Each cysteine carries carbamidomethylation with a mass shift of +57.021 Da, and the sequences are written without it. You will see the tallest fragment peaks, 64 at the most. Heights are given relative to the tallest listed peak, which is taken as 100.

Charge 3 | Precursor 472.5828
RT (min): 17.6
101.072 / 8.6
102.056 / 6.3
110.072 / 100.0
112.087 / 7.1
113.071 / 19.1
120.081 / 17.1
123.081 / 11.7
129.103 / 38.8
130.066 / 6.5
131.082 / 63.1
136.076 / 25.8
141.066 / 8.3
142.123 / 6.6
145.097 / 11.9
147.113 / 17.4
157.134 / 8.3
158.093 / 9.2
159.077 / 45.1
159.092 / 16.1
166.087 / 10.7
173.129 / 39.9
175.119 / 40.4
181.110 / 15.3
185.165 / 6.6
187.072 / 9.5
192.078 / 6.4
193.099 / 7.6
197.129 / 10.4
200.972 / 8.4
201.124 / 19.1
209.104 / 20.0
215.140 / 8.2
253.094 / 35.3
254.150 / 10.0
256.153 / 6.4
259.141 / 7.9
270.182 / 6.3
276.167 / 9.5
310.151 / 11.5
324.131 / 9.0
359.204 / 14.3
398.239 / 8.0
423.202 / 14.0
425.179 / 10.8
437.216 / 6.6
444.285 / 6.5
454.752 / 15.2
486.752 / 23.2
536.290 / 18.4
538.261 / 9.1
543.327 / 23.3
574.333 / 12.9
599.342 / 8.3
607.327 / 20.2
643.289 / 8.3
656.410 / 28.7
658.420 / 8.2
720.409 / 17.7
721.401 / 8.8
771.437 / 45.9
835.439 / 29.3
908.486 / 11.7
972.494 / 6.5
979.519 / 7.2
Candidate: ASLTAHDLALM[+15.9949]TR (prob. 99%)
Molecular formula: C59H102N18O20S; Calculated monoisotopic mass: 1414.7238 Da; Matched intensity: 55%; Bond coverage: 9 of 12; Protein: General secretion pathway protein F (gspF, A0A0K2GC48); Residues: 66-78; Organism: Nitrospira moscoviensis; Measured neutral mass: 1414.727 Da
Peaks accounted for:
110.072 imm. H
112.087 imm. R-NH3
131.082 a2
141.066 b2-H2O
158.093 y1-NH3
159.077 b2
175.119 y1
254.150 b3-H2O
259.141 y2-NH3
276.167 y2
310.151 internal-TAH
324.131 internal-AHD
359.204 y3-CH4SO
423.202 y3
425.179 internal-TAHD
437.216 internal-AHDL
454.752 y8-CH4SO++
486.752 y8++
536.290 y4
543.327 y5-CH4SO
607.327 y5
656.410 y6-CH4SO
720.409 y6
771.437 y7-CH4SO
835.439 y7
972.494 y8

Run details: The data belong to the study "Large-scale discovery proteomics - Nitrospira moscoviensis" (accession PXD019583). This one is from Nitrospira moscoviensis. Experimental condition: strain: M-1; genome: NZ_CP011801.1; material: cells; medium: NOB mineral salts medium with nitrite; setting: membrane bioreactor, steady state; extract: membrane protein fraction (DDM solubilised). The digest was prepared with trypsin. Run on Q Exactive.